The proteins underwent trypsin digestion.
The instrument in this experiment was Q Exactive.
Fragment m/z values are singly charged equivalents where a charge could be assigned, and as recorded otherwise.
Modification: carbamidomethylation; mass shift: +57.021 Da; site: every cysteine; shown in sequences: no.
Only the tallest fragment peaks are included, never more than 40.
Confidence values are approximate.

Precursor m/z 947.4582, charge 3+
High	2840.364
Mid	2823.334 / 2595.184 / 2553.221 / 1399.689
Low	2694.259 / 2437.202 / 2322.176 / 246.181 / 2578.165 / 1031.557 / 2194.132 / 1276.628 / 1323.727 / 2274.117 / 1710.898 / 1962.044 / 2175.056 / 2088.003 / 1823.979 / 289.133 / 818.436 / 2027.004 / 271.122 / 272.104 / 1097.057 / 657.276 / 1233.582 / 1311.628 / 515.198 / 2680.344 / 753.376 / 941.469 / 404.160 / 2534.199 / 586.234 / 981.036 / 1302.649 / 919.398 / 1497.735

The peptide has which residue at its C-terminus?
Lysine [K].

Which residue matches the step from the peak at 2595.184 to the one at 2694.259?
The interval measures 99.075 and matches valine (V), residue mass 99.068.

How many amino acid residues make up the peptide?
23 residues long.

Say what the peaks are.
y2 (246.18); y6 (753.38); y14 (1710.90); y15 (1823.98); y16++ (981.04); y17++ (1031.56); y18++ (1097.06); y19 (2322.18); y20 (2437.20); y21++ (1276.63); y22 (2680.34); b2 (289.13); b3 (404.16); b17 (2088.00); b20++ (1233.58); b21 (2595.18); b22 (2694.26); y21-H2O (2534.20); b2-H2O (271.12); b2-NH3 (272.10); b21-NH3 (2578.17); p-H2O+++ (941.47); p (2840.36)

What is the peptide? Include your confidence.
CKDDEMTHLYTLIVRPDNTYEVK
Est. probability: 99%

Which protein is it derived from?
Calreticulin (NEMVEDRAFT_v1g61368, A7RK57), residues 134 to 156.

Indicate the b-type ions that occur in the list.
b2, b3, b17, b20, b21 and b22.

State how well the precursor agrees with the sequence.
Referenced to the computed m/z of 947.4580, the error is +0.2 ppm.

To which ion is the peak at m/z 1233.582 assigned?
m/z 1233.582 is assigned as b20++, that is, the first 20 residues (CKDDEMTHLYTLIVRPDNTY), charge 2+.